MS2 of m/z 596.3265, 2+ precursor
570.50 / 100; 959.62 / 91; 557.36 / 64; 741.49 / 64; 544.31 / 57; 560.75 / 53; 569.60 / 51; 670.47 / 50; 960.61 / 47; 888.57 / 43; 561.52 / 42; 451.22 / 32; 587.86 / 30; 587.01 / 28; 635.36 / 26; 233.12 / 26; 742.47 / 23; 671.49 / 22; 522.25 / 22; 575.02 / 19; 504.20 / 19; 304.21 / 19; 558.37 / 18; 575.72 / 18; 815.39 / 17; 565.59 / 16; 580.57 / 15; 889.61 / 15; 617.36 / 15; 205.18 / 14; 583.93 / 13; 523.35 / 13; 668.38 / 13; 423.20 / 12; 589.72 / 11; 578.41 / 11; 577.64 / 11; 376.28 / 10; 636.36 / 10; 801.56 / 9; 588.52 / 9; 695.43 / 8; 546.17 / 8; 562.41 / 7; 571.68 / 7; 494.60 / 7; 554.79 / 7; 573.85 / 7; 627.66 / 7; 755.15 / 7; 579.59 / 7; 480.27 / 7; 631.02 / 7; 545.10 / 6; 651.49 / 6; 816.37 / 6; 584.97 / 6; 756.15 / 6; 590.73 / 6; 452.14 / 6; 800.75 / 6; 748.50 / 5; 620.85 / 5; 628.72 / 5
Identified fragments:
ion	m/z
a2	205.18
b2	233.12
b3	304.21
a4	423.20
b4	451.22
b4 M+1	452.14
y9 2+	480.27
b5-H2O	504.20
b5	522.25
y5	557.36
y5 M+1	558.37
b6-H2O	617.36
b6	635.36
b6 M+1	636.36
y6	670.47
y6 M+1	671.49
y7	741.49
y7 M+1	742.47
y8	888.57
y8 M+1	889.61
y9	959.62
y9 M+1	960.61
Top hit: TMAFAIPAIEK (99%)
PTMs: none | Elemental formula: C55H90N12O15S | Intensity explained: 49% | Cleavages seen: 5 of 10 | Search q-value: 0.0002 | Stretches of unproven order: T1-M2, P7-K11

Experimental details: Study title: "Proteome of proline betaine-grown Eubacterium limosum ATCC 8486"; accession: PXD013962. Source species: Eubacterium limosum. The study asks which enzymes let the human gut acetogen Eubacterium limosum demethylate proline betaine to N-methyl proline. Cells grown on defined medium with proline betaine were profiled by proteomics, and the proteomes were compared with lactate-grown cells to find the proline betaine:tetrahydrofolate methyltransferase system. Conditions of this sample: strain: ATCC 8486; material: cells; medium: defined medium with 50 mM proline betaine; treatment: growth substrate proline betaine. Proteins were proteolysed with trypsin. The spectra were recorded on Orbitrap Fusion. Fragment masses are of low resolution, good to about 0.5 m/z.